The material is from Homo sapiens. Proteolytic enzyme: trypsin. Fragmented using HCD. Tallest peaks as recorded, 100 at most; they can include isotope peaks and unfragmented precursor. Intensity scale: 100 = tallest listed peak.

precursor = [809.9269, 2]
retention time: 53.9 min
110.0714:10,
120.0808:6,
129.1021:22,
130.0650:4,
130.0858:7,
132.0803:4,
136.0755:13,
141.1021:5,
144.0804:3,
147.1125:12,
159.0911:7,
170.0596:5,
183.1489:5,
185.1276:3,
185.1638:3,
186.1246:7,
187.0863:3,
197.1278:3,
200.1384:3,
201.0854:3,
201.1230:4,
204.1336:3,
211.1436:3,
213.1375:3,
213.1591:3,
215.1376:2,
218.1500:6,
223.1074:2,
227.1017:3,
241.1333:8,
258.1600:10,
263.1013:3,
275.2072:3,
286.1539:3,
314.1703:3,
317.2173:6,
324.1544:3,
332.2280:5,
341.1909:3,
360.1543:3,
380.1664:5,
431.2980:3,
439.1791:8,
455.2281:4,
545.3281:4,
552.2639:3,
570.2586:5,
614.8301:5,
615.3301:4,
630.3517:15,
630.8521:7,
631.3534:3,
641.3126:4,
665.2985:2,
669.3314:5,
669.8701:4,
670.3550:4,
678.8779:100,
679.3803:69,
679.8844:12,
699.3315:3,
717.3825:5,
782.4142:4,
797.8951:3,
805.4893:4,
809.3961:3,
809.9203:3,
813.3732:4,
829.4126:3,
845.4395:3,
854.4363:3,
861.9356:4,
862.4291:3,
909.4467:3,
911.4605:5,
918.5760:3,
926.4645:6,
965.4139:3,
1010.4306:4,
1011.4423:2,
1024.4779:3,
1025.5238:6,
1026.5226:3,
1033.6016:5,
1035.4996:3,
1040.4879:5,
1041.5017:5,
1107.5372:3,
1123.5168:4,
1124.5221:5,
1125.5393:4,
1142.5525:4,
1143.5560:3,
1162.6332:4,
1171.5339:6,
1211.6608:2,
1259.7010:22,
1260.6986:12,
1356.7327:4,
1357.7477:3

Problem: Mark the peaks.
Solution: {"147.1125": "y1 +K", "275.2072": "y2 +K", "332.2280": "y3 +G", "431.2980": "y4 +V", "805.4893": "y7 +FNL", "918.5760": "y8 +I", "1033.6016": "y9 +D", "1162.6332": "y10 +E", "1259.7010": "y11 +P", "630.3517": "y11++", "678.8779": "y12++ +P", "263.1013": "b2 +(+42.01)-GY", "360.1543": "b3 +P", "129.1021": "y1-H2O", "130.0858": "y1-NH3", "669.8701": "y12-H2O++", "1171.5339": "b10-NH3", "809.9203": "p++", "185.1638": "int LV-CO", "186.1246": "int GK", "213.1591": "int LV", "227.1017": "int PE", "324.1544": "int PPE", "439.1791": "int PPED", "552.2639": "int PPEDI", "699.3315": "int PPEDIF", "120.0808": "F immonium", "136.0755": "Y immonium", "630.8521": "y11++ iso1", "631.3534": "y11++ iso2", "679.3803": "y12++ iso1", "679.8844": "y12++ iso2", "1260.6986": "y11 iso1"}

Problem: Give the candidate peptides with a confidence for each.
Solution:
1) (+42.01)-GYPPEDIFNLVGKK: near certain

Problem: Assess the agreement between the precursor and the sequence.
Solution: The calculated m/z is 809.9274, so the error is -0.6 ppm.

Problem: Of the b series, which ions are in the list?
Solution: b2 and b3.

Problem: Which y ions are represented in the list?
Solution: y1, y2, y3, y4, y7, y8, y9, y10, y11 and y12.

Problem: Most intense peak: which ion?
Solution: The ion at m/z 678.8779 is y12++, corresponding to the last 12 residues (PPEDIFNLVGKK), charge 2+.